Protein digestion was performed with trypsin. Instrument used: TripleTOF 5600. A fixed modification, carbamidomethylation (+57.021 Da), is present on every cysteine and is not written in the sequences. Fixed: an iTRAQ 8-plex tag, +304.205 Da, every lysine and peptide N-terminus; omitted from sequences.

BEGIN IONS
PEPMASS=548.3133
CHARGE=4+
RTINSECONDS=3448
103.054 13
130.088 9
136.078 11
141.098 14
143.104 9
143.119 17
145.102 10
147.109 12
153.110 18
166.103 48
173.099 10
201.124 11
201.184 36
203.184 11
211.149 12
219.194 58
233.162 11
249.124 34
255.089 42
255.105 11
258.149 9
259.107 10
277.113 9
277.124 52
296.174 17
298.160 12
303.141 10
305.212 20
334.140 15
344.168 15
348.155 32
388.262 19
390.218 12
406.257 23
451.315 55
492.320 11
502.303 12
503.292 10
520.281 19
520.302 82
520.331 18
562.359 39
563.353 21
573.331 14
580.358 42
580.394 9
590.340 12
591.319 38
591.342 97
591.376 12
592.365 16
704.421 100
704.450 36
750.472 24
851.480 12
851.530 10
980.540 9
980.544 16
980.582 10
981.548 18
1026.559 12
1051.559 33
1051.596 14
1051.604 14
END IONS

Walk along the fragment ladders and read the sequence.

For the precursor at m/z 548.3133 in charge state 4+, the neutral mass is 2189.224 Da.

From a start of water plus a proton (19.018), the y ions read from the C-terminal end:
y1 451.315: +432.297 = K(+304.21)
y2 580.358: +129.043 = E
y4 750.472: +170.114 = a mass that would fit A + V, or G + L/I
From the last y ion to the intact peptide (MH+): 1439.76 = a gap of unknown composition

From a start of one proton (1.007), the b ions read from the N-terminal end:
b1 406.257: +405.250 = T with the terminal +304.21
b2 520.302: +114.045 = N
b3 591.342: +71.040 = A
b4 704.421: +113.079 = L/I
b5 851.480: +147.059 = F
b6 980.540: +129.060 = E
b7 1051.559: +71.019 = A

From b 1051.559, y 750.472 and the neutral mass: 389.21 = a gap of unknown composition

Putting the steps together: TNALFEA<389.21><170.114>EK. This is not a full sequence. Leu and Ile weigh the same, so both are written L.

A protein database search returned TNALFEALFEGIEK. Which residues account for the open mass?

389.21: LFE, 389.195 by calculation
170.114: GI, 170.106 by calculation
The whole peptide comes to 2189.219 Da, against 2189.224 measured.

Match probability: 0.99
Interpreted peaks: 305.212 [cleaved tag], 334.140 [int FEG], 348.155 [int FEA], 406.257 [b1], 451.315 [y1], 520.302 [b2], 562.359 [y2-H2O], 563.353 [a3], 573.331 [b3-H2O], 580.358 [y2], 591.342 [b3], 704.421 [b4], 750.472 [y4], 851.480 [b5], 980.540 [b6], 1026.559 [y6], 1051.559 [b7]